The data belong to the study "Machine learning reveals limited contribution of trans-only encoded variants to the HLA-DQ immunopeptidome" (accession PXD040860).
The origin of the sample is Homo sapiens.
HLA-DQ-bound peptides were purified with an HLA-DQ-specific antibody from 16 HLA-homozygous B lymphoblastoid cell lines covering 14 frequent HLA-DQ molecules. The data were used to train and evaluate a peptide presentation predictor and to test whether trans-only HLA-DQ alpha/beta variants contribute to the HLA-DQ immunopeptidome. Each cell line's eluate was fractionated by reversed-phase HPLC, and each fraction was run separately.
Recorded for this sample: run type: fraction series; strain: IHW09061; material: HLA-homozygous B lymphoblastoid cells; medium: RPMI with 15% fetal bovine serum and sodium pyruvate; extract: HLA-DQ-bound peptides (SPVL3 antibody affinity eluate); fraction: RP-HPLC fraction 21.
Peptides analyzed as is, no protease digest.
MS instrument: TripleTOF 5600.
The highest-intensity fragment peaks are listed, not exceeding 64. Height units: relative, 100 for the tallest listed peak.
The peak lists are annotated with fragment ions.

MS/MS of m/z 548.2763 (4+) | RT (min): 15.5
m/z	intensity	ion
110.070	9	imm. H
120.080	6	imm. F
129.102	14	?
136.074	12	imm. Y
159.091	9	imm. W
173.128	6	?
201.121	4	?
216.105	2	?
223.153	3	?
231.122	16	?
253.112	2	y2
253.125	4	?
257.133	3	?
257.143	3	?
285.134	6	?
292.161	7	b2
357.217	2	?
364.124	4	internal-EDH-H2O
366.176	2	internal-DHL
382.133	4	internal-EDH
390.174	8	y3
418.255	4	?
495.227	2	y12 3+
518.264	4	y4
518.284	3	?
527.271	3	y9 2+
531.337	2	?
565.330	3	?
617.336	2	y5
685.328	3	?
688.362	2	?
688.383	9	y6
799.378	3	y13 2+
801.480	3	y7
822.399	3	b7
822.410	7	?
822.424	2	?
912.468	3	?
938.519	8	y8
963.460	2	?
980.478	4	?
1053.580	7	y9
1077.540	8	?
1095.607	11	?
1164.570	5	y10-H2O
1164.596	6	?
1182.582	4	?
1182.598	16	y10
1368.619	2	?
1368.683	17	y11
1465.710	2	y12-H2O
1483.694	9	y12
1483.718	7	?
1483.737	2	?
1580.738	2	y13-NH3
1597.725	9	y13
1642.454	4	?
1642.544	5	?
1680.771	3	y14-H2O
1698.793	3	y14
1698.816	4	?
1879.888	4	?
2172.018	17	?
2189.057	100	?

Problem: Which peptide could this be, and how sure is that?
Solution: YKSLTNDWEDHLAVKHFS (prob. 0.99)

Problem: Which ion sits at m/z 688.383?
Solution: The ion at m/z 688.383 is y6, corresponding to the last 6 residues (AVKHFS), charge 1+.

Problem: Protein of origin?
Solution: Heat shock protein HSP 90-alpha (HSP90AA1, P07900), residues 313 to 330; it is shared, with other genes numbering 1.